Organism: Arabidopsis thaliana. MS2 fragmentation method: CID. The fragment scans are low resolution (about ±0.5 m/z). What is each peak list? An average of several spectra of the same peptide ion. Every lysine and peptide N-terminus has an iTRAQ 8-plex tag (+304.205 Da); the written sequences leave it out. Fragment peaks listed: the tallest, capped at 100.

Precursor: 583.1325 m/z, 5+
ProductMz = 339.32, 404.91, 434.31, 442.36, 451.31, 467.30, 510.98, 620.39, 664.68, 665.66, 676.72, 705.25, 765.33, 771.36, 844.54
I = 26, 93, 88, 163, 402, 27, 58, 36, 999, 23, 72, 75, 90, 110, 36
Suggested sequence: EFINIFDQFAQELEKK (confidence 90%)
Formula: C114[13C]21H211N30[15N]3O37 | Monoisotopic mass: 2910.6259 Da | Matched intensity: 80% | Cleavages seen: 5 of 15 | Order not fixed by the main ion series: E1-N4, F6-A10, Q11-E14
Interpreted peaks:
- b4 2+, 404.91
- b1 or y1-NH3, 434.31
- y2 2+, 442.36
- y1, 451.31
- y11 3+, 664.68
- b10 2+, 765.33